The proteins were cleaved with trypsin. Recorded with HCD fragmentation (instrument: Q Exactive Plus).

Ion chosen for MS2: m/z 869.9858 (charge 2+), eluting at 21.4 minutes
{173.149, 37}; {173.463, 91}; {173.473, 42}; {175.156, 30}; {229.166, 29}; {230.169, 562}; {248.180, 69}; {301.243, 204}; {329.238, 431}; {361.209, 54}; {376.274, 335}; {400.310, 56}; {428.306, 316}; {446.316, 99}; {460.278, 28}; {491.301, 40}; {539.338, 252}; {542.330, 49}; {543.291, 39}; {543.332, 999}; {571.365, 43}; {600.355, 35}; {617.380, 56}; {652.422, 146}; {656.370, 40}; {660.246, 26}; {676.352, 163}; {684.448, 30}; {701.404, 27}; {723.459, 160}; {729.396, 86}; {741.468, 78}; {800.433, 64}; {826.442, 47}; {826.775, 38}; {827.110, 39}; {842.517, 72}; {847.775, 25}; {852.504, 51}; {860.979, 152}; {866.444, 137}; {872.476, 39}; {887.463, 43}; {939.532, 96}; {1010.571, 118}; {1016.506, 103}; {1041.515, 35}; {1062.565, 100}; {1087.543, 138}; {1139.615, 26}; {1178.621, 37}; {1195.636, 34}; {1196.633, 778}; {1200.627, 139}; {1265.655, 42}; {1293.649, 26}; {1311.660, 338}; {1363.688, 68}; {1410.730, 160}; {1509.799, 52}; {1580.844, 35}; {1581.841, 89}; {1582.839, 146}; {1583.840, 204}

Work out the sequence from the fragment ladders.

Precursor: m/z 869.9858; charge: 2+; neutral mass: 1737.957 Da.

Take water plus a proton (19.018) as the start and read the y series from the C-terminus:
y1 376.274: +357.256 = K(+229.16)
y2 539.338: +163.064 = Y
y3 652.422: +113.084 = L/I
y4 723.459: +71.037 = A
y5 852.504: +129.045 = E
y6 939.532: +87.028 = S
y7 1010.571: +71.039 = A
y8 1139.615: +129.044 = E
y9 1196.633: +57.018 = G
y10 1311.660: +115.027 = possibly D
y11 1410.730: +99.070 = V
Difference between MH+ and the last y ion: 328.23 = V with the terminal +229.16

With a proton (1.007) as the starting point, the b ladder from the N-terminus reads:
b1 329.238: +328.231 = V with the terminal +229.16
b2 428.306: +99.068 = V
b3 543.332: +115.026 = possibly D
b4 600.355: +57.023 = G
b5 729.396: +129.041 = E
b6 800.433: +71.037 = A
b7 887.463: +87.030 = S
b8 1016.506: +129.043 = E
b9 1087.543: +71.037 = A
b10 1200.627: +113.084 = L/I
b11 1363.688: +163.061 = Y
MH+ less water exceeds the last b ion by 357.27, corresponding to K(+229.16)

That gives [TMT6plex]-VV(115.026 Da)GEASEALYK[TMT6plex]; these steps do not settle the rest. Any L could be I.

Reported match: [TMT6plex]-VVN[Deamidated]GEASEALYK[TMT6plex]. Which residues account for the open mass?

N[Deamidated] weighs 115.027, for the gap of 115.026.
The whole peptide comes to 1737.955 Da, against 1737.957 measured.

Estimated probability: 0.99
Fragment annotation: b3 = 543.332, y9 = 1196.633, cleaved tag = 230.169, b1 = 329.238, y10 = 1311.660, y1 = 376.274, b2 = 428.306, y2 = 539.338, a1 = 301.243, y11 = 1410.730, y4 = 723.459, p-H2O++ = 860.979, y3 = 652.422, b10 = 1200.627, b9 = 1087.543, y7 = 1010.571, b8 = 1016.506, y6 = 939.532, b5 = 729.396, b11 = 1363.688, b6 = 800.433, a2 = 400.310, y5 = 852.504, b7 = 887.463, y9-H2O = 1178.621, b4 = 600.355, a5 = 701.404, y8 = 1139.615, y10-H2O = 1293.649